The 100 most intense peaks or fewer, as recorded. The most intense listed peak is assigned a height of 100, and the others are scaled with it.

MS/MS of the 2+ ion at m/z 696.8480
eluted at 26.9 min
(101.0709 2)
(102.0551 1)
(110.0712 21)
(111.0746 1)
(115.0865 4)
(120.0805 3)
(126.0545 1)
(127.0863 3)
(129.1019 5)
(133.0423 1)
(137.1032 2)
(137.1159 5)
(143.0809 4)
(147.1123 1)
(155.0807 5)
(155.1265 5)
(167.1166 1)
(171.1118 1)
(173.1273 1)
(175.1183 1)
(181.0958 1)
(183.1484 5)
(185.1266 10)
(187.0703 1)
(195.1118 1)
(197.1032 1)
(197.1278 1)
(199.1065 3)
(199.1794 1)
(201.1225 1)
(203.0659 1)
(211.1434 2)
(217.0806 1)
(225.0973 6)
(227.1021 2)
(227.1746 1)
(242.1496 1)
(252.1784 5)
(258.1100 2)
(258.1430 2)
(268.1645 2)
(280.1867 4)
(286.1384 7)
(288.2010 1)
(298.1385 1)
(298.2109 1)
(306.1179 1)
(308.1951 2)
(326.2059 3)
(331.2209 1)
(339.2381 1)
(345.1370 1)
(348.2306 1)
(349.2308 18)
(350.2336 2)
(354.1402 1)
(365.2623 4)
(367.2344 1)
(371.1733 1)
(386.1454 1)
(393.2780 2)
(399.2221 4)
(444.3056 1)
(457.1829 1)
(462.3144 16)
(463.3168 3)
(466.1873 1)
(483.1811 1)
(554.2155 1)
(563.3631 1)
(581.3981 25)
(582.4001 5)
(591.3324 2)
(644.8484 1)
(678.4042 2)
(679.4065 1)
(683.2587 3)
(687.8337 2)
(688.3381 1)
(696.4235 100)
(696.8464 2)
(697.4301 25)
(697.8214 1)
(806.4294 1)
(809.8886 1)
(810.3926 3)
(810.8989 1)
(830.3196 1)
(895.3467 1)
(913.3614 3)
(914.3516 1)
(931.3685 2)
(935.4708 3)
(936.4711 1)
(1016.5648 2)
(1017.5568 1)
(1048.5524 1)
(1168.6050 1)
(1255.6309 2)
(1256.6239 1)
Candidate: HSEEAEFTPPLK(+8)
Conf.: very strong, 99%
Bonds covered: 10 of 11
Organism: Homo sapiens
Measured neutral mass: 1391.681 Da
Order not fixed by the main ion series: P10-L11
Interpreted peaks: 110.0712 immonium H; 462.3144 y4; 225.0973 b2; 137.1159 y1-H2O; 155.1265 y1; 365.2623 y3; 913.3614 b8-H2O; 120.0805 immonium F; 463.3168 y4 isotope; 683.2587 b6; 687.8337 precursor-H2O++; 931.3685 b8; 696.8464 precursor++; 1255.6309 y11; 308.1951 int. PPL; 554.2155 b5; 688.3381 precursor-H2O++ isotope; 563.3631 y5; 483.1811 b4; 444.3056 y4-H2O; 830.3196 b7; 1256.6239 y11 isotope; 1168.6050 y10; 457.1829 b8-H2O++; 197.1032 a2; 102.0551 immonium E; 111.0746 immonium H isotope; 466.1873 b8++; 348.2306 y3-NH3; 354.1402 b3

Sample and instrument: Organism of origin: Homo sapiens. Sample details: strain: HEK293T; material: nuclear extract pull-down; extract: mononucleosome pull-down, in-gel digest; bait: H2AK119ub1 mononucleosome and unmodified H2A mononucleosome mixed. Proteolysis was carried out with trypsin. Mass spectrometer Q Exactive, fragmentation HCD.